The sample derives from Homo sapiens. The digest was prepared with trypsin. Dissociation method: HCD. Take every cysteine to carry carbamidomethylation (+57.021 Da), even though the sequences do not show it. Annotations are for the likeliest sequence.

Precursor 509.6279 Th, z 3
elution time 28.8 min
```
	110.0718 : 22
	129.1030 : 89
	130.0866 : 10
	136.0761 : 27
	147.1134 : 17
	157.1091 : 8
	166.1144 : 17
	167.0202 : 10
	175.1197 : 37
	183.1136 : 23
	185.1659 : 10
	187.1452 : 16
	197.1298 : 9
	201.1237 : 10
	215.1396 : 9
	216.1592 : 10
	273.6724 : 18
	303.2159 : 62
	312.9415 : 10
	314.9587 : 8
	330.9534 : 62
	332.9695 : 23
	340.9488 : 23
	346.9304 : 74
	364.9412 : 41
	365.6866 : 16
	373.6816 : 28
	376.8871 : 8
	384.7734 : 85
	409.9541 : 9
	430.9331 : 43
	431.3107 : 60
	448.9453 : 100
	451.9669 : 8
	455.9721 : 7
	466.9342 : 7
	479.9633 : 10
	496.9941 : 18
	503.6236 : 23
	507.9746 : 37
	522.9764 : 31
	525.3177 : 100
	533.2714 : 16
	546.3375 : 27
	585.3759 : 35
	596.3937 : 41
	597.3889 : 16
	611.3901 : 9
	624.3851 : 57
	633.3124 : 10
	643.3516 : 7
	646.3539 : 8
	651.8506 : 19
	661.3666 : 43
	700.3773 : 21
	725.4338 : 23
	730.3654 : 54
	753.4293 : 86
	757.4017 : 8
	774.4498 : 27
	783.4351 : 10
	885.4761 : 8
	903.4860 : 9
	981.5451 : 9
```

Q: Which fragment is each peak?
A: y1 at 147.1134, y2 at 303.2159, y3 at 431.3107, y3++ at 216.1592, y4 at 546.3375, y4++ at 273.6724, y5 at 661.3666, y6 at 774.4498, y7 at 903.4860, b5 at 525.3177, b6 at 624.3851, b7 at 753.4293, b9 at 981.5451, y1-H2O at 129.1030, y1-NH3 at 130.0866, y5-H2O at 643.3516, y7-H2O at 885.4761, a6 at 596.3937, a7 at 725.4338, p-H2O+++ at 503.6236

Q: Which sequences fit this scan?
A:
1. RPTLGVQ(deam)LDDKRK (confidence 99%)

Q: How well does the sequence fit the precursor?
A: Computed m/z 509.6265, giving +2.8 ppm error.